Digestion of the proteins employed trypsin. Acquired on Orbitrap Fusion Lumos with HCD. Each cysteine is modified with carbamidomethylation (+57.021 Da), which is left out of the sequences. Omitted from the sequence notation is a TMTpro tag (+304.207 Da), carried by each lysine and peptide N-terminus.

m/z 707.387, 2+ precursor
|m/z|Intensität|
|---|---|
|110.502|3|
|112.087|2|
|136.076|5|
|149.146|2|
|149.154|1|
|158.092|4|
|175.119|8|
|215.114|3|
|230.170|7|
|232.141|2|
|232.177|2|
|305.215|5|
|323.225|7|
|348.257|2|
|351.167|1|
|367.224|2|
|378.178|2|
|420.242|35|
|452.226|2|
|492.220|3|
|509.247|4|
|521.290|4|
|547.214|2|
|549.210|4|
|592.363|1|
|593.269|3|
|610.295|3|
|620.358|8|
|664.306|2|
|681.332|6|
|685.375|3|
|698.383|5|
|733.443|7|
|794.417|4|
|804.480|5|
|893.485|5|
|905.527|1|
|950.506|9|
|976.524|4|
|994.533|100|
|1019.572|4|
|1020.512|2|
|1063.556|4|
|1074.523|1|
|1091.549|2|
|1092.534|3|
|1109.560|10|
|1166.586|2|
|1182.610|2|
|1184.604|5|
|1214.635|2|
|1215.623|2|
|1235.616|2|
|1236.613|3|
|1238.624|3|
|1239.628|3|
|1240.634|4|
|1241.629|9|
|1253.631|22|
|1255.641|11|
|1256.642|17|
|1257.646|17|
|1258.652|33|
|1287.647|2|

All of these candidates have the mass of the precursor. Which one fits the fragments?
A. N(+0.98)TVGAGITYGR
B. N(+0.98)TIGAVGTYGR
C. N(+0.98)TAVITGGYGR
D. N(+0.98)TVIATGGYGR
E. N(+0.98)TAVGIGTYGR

N(+0.98)TVIATGGYGR, candidate D. Matched fragment ions of the b and y series: 10 for A, 8 for B, 13 for C, 16 for D and 8 for E.

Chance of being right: 99%
Explained peaks:
  112.087 immonium R-NH3
  136.076 immonium Y
  158.092 y1-NH3
  175.119 y1
  215.114 y2-NH3
  232.141 y2
  305.215 cleaved tag
  378.178 y3-NH3
  420.242 b1
  452.226 y4
  492.220 y5-NH3
  509.247 y5
  521.290 b2
  592.363 a3
  593.269 y6-NH3
  610.295 y6
  620.358 b3
  664.306 y7-NH3
  681.332 y7
  698.383 p-H2O++
  733.443 b4
  794.417 y8
  804.480 b5
  893.485 y9
  905.527 b6
  976.524 y10-H2O
  994.533 y10
  1019.572 b8